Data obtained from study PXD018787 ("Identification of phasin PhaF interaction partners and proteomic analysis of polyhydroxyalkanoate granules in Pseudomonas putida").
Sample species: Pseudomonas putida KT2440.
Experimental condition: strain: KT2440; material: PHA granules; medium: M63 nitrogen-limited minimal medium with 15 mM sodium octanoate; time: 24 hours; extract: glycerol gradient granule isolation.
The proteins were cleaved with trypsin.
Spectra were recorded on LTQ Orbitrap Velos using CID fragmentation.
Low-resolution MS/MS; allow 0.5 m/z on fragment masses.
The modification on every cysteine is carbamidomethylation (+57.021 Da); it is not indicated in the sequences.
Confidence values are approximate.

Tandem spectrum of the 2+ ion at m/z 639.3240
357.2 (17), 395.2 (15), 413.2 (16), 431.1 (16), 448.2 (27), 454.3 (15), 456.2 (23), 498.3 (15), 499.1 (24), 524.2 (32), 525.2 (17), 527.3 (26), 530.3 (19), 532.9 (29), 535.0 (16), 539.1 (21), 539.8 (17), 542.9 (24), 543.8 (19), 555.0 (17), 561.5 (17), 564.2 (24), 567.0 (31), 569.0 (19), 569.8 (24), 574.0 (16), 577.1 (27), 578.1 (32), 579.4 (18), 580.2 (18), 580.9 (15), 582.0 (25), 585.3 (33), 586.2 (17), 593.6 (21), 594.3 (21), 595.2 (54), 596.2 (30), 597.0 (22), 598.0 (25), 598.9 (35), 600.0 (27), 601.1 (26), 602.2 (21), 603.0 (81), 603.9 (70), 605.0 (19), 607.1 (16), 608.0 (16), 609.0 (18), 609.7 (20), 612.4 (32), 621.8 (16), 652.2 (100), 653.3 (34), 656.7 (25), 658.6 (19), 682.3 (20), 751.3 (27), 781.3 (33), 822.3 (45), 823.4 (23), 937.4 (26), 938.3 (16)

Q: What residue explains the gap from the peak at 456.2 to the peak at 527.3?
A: Here the gap is 71.1, a match for alanine (A) with its residue mass of 71.0.

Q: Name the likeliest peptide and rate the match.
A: LVQDAVGFDASR
P(correct): 0.99

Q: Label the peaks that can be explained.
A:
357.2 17 ?
395.2 15 ?
413.2 16 ?
431.1 16 y4-NH3
448.2 27 y4
454.3 15 ?
456.2 23 b4
498.3 15 ?
499.1 24 ?
524.2 32 ?
525.2 17 ?
527.3 26 b5
530.3 19 ?
532.9 29 ?
535.0 16 ?
539.1 21 ?
539.8 17 ?
542.9 24 ?
543.8 19 ?
555.0 17 ?
561.5 17 ?
564.2 24 ?
567.0 31 ?
569.0 19 ?
569.8 24 ?
574.0 16 ?
577.1 27 ?
578.1 32 ?
579.4 18 ?
580.2 18 ?
580.9 15 ?
582.0 25 ?
585.3 33 ?
586.2 17 ?
593.6 21 ?
594.3 21 ?
595.2 54 y5
596.2 30 ?
597.0 22 ?
598.0 25 ?
598.9 35 ?
600.0 27 ?
601.1 26 ?
602.2 21 ?
603.0 81 ?
603.9 70 ?
605.0 19 ?
607.1 16 ?
608.0 16 ?
609.0 18 ?
609.7 20 ?
612.4 32 ?
621.8 16 ?
652.2 100 y6
653.3 34 y6 iso1
656.7 25 ?
658.6 19 ?
682.3 20 ?
751.3 27 y7
781.3 33 ?
822.3 45 y8
823.4 23 y8 iso1
937.4 26 y9
938.3 16 y9 iso1

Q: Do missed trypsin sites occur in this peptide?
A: No missed sites.

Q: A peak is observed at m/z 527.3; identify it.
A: mz=527.3; ion=b5; description=the first 5 residues (LVQDA), charge 1+

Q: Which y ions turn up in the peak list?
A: y4, y5, y6, y7, y8 and y9.

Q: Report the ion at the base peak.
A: What appears at m/z 652.2 is y6, namely the last 6 residues (GFDASR), charge 1+.